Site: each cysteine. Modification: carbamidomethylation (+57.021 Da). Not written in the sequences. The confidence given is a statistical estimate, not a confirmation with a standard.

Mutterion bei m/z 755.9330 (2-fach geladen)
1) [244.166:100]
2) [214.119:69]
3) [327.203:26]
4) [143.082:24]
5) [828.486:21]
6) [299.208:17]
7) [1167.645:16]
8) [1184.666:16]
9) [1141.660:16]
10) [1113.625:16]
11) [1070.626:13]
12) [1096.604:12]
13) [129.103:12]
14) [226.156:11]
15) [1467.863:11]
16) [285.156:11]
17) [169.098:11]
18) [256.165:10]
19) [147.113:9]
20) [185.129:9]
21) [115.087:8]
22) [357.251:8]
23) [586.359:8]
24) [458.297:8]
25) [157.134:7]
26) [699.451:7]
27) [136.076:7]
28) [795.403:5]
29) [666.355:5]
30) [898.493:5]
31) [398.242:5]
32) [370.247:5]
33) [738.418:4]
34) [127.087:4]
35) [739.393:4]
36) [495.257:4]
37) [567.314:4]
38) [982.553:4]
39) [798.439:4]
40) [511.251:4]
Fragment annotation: 115.09 a2; 129.10 y1-H2O; 143.08 b2; 147.11 y1; 157.13 AL-CO internal; 185.13 AL internal; 214.12 b3; 226.16 y2-H2O; 244.17 y2; 256.17 AAL internal; 299.21 a4; 327.20 b4; 357.25 y3; 370.25 a5; 398.24 b5; 458.30 y4; 495.26 b6-NH3; 586.36 y5; 666.36 b7-NH3; 795.40 b8-NH3; 828.49 y7; 982.55 y8-NH3; 1096.60 y9-NH3; 1113.63 y9; 1167.65 y10-NH3; 1184.67 y10
Rank 1: AAALANK(carb)ELQTIPK (90%)
Elemental formula: C66H115N19O21; Theoretical neutral mass: 1509.8515 Da; Precursor mass error: -0.0 ppm; Matched intensity: 81%; Precursor neutral mass: 1509.851 Da; Order not fixed by the main ion series: N6-K7, E8-L9

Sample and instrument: The sample derives from Enterobacter cloacae. Conditions of this sample: strain: ATCC 23355; material: cell lysate; extract: streptavidin enrichment of click-labelled proteins. Digestion of the proteins employed trypsin. The mass spectrometer used for acquisition was Q Exactive Plus. Peaks come from MaxQuant's processed lists, in which most multiply charged fragments are given as 1+.